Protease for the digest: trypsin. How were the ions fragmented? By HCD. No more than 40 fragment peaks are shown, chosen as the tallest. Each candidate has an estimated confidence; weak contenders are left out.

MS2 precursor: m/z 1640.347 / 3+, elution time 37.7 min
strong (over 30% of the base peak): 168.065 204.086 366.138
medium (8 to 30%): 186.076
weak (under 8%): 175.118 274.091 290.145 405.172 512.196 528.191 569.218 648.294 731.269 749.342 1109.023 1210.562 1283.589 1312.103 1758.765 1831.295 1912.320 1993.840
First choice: SLGSGGSVSQLFSN[Glycan:HexNAc7Hex7Fuc1]FTGSVDDR (prob. 0.90)
Calculated mass: 4918.0178 Da | Bonds covered: 5 of 21 | Order taken from the database: S1-F15, G17-V19
Assigned peaks: HexNAc-2H2O oxonium at 168.065 | y1 at 175.118 | HexNAc-H2O oxonium at 186.076 | HexNAc oxonium at 204.086 | y2 at 290.145 | HexHexNAc oxonium at 366.138 | y3 at 405.172 | HexHexNAcFuc oxonium at 512.196 | Hex2HexNAc oxonium at 528.191 | y6 at 648.294 | y7 at 749.342 | Y0++ at 1109.023 | Y1++ at 1210.562 | Y1+Fuc++ at 1283.589 | Y2++ at 1312.103